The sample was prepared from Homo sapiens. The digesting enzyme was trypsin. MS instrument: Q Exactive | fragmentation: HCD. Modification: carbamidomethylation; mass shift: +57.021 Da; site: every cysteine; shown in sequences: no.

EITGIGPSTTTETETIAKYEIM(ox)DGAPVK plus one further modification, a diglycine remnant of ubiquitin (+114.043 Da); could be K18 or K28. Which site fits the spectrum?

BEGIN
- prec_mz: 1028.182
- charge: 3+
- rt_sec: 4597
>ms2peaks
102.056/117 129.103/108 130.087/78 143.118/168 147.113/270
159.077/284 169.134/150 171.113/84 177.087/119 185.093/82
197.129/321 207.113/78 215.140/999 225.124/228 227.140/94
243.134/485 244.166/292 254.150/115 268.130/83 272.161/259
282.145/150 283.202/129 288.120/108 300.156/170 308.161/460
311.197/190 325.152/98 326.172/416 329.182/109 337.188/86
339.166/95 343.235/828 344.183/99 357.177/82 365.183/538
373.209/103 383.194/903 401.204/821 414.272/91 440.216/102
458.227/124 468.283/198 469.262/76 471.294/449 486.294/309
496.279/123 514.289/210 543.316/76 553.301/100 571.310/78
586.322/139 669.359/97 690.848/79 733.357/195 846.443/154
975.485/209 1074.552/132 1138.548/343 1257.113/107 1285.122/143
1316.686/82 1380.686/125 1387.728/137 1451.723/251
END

The position is K18, as in EITGIGPSTTTETETIAK(gg)YEIM(ox)DGAPVK. Ion evidence (y3 at 343.235, y5 at 471.294 and y10 at 1138.548) fits K18, not K28.

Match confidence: firm, 99%
Ions assigned: 215.140 = a2, 383.194 = b4-H2O, 343.235 = y3, 401.204 = b4, 243.134 = b2, 471.294 = y5, 326.172 = b3-H2O, 1138.548 = y10, 197.129 = internal-PV, 486.294 = a5, 159.077 = internal-TG, 147.113 = y1, 272.161 = internal-ITG, 1451.723 = y12, 225.124 = b2-H2O, 514.289 = b5, 975.485 = y9, 733.357 = y7, 143.118 = internal-GI-CO, 846.443 = y8, 169.134 = internal-PV-CO, 1285.122 = y23²⁺, 586.322 = y6, 1387.728 = y12-CH4SO, 1074.552 = y10-CH4SO, 1380.686 = y11, 496.279 = b5-H2O, 102.056 = a1, 254.150 = internal-ITG-H2O, 329.182 = internal-TGIG, 129.103 = y1-H2O, 373.209 = a4, 553.301 = b6-H2O, 344.183 = b3, 669.359 = y7-CH4SO, 414.272 = y4, 171.113 = internal-GI, 1316.686 = y11-CH4SO, 185.093 = internal-PS, 690.848 = y11²⁺, 571.310 = b6, 130.087 = y1-NH3, 543.316 = a6